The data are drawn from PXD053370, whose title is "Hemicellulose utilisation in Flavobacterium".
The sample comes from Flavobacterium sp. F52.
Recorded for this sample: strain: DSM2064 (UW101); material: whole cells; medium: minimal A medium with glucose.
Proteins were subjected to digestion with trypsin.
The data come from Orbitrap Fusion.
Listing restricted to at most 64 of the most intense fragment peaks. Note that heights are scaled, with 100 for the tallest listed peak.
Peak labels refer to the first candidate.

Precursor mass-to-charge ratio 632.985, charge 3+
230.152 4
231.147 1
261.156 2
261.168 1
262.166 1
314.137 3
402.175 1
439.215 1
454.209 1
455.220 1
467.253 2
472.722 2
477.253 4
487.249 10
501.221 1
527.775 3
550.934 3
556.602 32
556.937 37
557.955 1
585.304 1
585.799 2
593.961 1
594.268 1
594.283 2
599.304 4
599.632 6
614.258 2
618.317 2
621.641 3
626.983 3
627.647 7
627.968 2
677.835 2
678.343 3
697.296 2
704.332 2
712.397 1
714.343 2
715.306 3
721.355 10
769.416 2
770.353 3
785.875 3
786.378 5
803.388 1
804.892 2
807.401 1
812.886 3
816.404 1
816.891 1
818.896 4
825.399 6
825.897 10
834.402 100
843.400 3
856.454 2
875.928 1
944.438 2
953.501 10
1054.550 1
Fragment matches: y2 261.156, y4 487.249, y6 712.397, y7 769.416, y8 856.454, y9 953.501, y9^2+ 477.253, y10 1054.550, y10^2+ 527.775, y12^2+ 677.835, y13^2+ 721.355, y14^2+ 785.875, y15^2+ 834.402, y15^3+ 556.602, y16^3+ 599.304, b2 230.152, b7 843.400, b8 944.438, b8^2+ 472.722, b15^2+ 818.896, b16^2+ 875.928, y15-NH3^2+ 825.897, b4-NH3 439.215, b7-H2O 825.399, precursor-H2O^3+ 626.983, int(WNT) 402.175, int(PESWN) 614.258, int(PESWNT) 715.306, y15^3+ 13C 556.937, y14^2+ 13C 786.378
Matches:
1. TKPESWNTPSGPKPENK	99%
Theoretical neutral mass: 1895.9377 Da; Matched intensity: 81%; Stretches of unproven order: W6-N7, P12-K13, P14-E15